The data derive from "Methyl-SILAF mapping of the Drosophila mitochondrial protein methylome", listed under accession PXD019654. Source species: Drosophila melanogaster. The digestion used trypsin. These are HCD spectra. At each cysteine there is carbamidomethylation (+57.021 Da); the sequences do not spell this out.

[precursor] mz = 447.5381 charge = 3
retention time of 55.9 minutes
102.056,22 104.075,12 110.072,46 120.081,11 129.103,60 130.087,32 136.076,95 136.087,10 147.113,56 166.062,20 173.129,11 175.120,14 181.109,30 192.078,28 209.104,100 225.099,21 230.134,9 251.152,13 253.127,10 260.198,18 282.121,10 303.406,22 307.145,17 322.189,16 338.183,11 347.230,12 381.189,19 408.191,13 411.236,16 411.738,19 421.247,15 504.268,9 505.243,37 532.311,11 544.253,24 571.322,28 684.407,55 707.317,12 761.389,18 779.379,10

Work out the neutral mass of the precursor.
That works out to 1339.592 Da: (m/z − 1.00728) × 3.

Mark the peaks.
147.11 is y1 +K; 307.15 is y2 +C; 408.19 is y3 +T; 505.24 is y4 +P; 253.13 is y4(2+); 225.10 is b2 +SH; 282.12 is b3 +G; 381.19 is b4 +V; 544.25 is b5 +Y; 707.32 is b6 +Y; 129.10 is y1-18; 130.09 is y1-17; 102.06 is E immonium; 110.07 is H immonium; 136.08 is Y immonium

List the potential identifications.
SHGVYYEPTCK (near certain, 99%)